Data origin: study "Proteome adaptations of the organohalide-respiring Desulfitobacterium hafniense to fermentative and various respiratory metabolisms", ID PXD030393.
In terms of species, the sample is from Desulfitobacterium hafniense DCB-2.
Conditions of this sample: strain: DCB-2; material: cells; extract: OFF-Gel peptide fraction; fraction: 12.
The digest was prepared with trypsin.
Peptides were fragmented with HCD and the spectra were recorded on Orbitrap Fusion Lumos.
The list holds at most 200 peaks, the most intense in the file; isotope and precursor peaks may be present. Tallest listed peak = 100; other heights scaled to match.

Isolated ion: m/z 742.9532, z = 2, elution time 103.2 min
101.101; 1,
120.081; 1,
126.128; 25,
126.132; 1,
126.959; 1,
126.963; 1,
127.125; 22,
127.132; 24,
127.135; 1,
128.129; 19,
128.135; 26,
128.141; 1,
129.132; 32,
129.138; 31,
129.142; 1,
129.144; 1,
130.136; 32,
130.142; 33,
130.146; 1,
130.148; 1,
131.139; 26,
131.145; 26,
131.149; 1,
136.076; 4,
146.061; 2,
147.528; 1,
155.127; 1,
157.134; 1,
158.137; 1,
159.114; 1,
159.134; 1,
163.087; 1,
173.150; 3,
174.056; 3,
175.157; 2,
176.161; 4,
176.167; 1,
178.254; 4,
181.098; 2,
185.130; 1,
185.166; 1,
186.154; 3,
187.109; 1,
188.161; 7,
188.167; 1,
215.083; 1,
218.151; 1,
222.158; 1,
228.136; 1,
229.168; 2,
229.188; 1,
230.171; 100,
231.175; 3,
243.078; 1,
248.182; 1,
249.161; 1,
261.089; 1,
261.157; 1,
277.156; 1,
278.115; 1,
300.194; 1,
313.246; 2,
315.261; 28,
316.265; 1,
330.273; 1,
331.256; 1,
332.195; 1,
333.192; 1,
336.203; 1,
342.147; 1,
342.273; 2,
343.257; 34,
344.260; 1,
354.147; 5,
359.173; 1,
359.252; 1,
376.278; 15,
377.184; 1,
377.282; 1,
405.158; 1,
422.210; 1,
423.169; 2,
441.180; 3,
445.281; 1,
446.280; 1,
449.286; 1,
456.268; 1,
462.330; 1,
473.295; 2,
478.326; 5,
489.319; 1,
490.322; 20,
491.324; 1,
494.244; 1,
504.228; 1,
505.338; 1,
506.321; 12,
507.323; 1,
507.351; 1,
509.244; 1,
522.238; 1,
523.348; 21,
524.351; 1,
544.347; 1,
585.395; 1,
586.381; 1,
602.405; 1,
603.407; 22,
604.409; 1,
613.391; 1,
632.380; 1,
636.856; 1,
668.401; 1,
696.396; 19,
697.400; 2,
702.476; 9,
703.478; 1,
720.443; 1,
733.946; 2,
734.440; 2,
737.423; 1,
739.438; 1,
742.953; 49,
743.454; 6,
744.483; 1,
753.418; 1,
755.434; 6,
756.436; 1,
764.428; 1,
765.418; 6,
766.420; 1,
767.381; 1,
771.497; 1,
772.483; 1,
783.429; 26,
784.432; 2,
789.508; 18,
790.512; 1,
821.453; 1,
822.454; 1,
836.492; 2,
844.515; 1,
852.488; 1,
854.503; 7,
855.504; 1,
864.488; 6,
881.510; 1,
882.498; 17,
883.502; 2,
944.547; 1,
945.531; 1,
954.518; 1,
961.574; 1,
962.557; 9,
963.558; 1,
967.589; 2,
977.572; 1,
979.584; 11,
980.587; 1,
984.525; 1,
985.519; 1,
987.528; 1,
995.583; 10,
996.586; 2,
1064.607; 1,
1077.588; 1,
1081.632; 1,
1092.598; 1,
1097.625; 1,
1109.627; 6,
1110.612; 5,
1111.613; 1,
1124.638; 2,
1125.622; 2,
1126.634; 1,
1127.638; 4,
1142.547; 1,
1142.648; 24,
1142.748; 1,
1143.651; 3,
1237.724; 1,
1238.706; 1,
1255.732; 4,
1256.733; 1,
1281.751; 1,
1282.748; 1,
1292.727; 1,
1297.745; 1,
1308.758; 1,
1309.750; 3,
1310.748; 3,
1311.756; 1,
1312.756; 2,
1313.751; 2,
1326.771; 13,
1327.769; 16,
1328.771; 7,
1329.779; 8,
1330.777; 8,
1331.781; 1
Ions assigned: 376.28 -> y1 +K(tmt), 490.32 -> y2 +N, 603.41 -> y3 +L, 702.48 -> y4 +V, 789.51 -> y5 +S, 979.58 -> y6 +W(kyn), 1142.65 -> y7 +Y, 343.26 -> b1 +(tmt)-I, 506.32 -> b2 +Y, 696.40 -> b3 +W(kyn), 783.43 -> b4 +S, 882.50 -> b5 +V, 995.58 -> b6 +L, 1109.63 -> b7 +N, 359.25 -> y1-NH3, 473.30 -> y2-NH3, 585.40 -> y3-H2O, 586.38 -> y3-NH3, 771.50 -> y5-H2O, 772.48 -> y5-NH3, 961.57 -> y6-H2O, 962.56 -> y6-NH3, 1124.64 -> y7-H2O, 1125.62 -> y7-NH3, 765.42 -> b4-H2O, 864.49 -> b5-H2O, 977.57 -> b6-H2O, 1092.60 -> b7-NH3, 315.26 -> a1, 478.33 -> a2, 668.40 -> a3, 755.43 -> a4, 854.50 -> a5, 967.59 -> a6, 1081.63 -> a7, 733.95 -> p-H2O(2+), 742.95 -> p(2+), 159.11 -> internal SV-CO, 187.11 -> internal SV, 228.14 -> internal LN, 278.12 -> internal W(kyn)S, 300.19 -> internal SVL, 354.15 -> internal YW(kyn), 359.17 -> internal W(kyn)SV-H2O, 377.18 -> internal W(kyn)SV, 423.17 -> internal YW(kyn)S-H2O, 441.18 -> internal YW(kyn)S, 136.08 -> Y immonium, 230.17 -> whole tag, 126.13 -> tag reporter, 126.13 -> tag reporter, 127.13 -> tag reporter, 127.13 -> tag reporter, 127.14 -> tag reporter, 128.13 -> tag reporter, 128.14 -> tag reporter, 128.14 -> tag reporter, 129.13 -> tag reporter, 129.14 -> tag reporter, 129.14 -> tag reporter, 129.14 -> tag reporter, 130.14 -> tag reporter, 130.14 -> tag reporter, 130.15 -> tag reporter, 130.15 -> tag reporter, 131.14 -> tag reporter, 131.15 -> tag reporter, 131.15 -> tag reporter, 231.18 -> whole tag isotope, 316.27 -> a1 isotope, 344.26 -> b1 isotope, 377.28 -> y1 isotope, 491.32 -> y2 isotope, 507.32 -> b2 isotope, 604.41 -> y3 isotope, 697.40 -> b3 isotope, 703.48 -> y4 isotope, 743.45 -> p(2+) isotope, 756.44 -> a4 isotope, 766.42 -> b4-H2O isotope, 784.43 -> b4 isotope, 790.51 -> y5 isotope, 855.50 -> a5 isotope, 883.50 -> b5 isotope, 963.56 -> y6-NH3 isotope, 980.59 -> y6 isotope, 996.59 -> b6 isotope, 1126.63 -> y7-NH3 isotope, 1143.65 -> y7 isotope
Possible identities:
#1 (tmt)-IYW(kyn)SVLNK(tmt) (fairly high)
Mods: a TMT 6/10/11-plex tag on the N-terminus, oxidation to kynurenine on W3 and a TMT 6/10/11-plex tag on K8
Calculated monoisotopic mass: 1483.8804 Da
Share of listed intensity explained: 82%
Cleavages seen: 7 of 7
Measured neutral mass: 1483.892 Da